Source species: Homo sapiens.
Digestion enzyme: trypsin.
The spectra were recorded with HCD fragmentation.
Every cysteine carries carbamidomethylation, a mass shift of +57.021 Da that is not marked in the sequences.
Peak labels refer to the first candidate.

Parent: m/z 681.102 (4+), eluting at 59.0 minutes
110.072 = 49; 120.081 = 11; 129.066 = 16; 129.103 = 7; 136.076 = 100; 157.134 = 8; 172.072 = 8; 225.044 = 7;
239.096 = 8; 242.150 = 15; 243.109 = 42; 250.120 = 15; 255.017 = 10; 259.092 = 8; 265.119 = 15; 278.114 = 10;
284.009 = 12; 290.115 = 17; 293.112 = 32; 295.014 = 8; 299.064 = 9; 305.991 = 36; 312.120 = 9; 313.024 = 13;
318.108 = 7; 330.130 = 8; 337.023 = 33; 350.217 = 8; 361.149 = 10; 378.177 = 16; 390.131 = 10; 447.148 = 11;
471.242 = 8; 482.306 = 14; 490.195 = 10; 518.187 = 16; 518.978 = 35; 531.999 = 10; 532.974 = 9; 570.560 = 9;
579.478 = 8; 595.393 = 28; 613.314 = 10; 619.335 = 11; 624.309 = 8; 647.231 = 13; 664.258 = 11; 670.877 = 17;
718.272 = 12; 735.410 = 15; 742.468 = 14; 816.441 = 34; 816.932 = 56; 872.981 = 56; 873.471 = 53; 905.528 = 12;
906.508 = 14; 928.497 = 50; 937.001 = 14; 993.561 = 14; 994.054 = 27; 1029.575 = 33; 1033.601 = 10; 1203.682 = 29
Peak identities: 482.306 [y4]; 595.393 [y5 +L]; 742.468 [y6 +F]; 905.528 [y7 +Y]; 1033.601 [y8 +Q]; 1203.682 [y10 +AV]; 670.877 [y11(2+) +H]; 816.441 [y13(2+) +YQ]; 872.981 [y14(2+) +L]; 937.001 [y15(2+) +Q]; 993.561 [y16(2+) +L]; 129.066 [b2 +AG]; 243.109 [b3 +N]; 664.258 [b6 +YEE]; 129.103 [y1-18]; 928.497 [y15-17(2+)]; 518.187 [b5-17]; 647.231 [b6-17]; 718.272 [b7-17]; 172.072 [internal-GN]; 242.150 [internal-LQ]; 250.120 [internal-NY-28]; 259.092 [internal-EE]; 265.119 [internal-YE-28]; 278.114 [internal-NY]; 293.112 [internal-YE]; 312.120 [internal-EEA-18]; 330.130 [internal-EEA]; 350.217 [internal-LHV]; 110.072 [immonium H]; 120.081 [immonium F]; 136.076 [immonium Y]; 994.054 [y16(2+) 13C]
Rank 1: AGNYEEALQLYQHAVQYFLHVVK at M+1
Probability: 90%
Alternative assignments: none close
Modifications: none
Formula: C127H186N32O35
Monoisotopic mass: 2719.3758 Da
Cleavages seen: 14 of 22
Residues whose order the peaks leave open: A1-G2, Y4-E6, Y11-Q12, A14-V15, H20-K23